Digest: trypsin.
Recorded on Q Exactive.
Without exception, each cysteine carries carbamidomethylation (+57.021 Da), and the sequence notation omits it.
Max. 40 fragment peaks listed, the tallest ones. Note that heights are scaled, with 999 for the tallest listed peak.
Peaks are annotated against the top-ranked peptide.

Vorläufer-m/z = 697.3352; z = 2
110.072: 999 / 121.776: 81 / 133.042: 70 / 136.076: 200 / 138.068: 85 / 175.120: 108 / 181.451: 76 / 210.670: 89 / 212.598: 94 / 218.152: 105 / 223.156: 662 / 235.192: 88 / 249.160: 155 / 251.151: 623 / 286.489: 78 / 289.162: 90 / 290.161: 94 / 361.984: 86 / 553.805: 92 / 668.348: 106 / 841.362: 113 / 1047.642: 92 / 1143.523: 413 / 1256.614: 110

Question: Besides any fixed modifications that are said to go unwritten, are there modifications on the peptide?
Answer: No reportable modification.

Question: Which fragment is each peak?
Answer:
  110.072 H immonium
  175.120 y1
  223.156 a2
  251.151 b2
  289.162 y2
  668.348 y5
  1143.523 y9
  1256.614 y10

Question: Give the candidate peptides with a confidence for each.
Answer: HLSEMQHLENR, probability 99%

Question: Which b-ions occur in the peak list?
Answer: b2.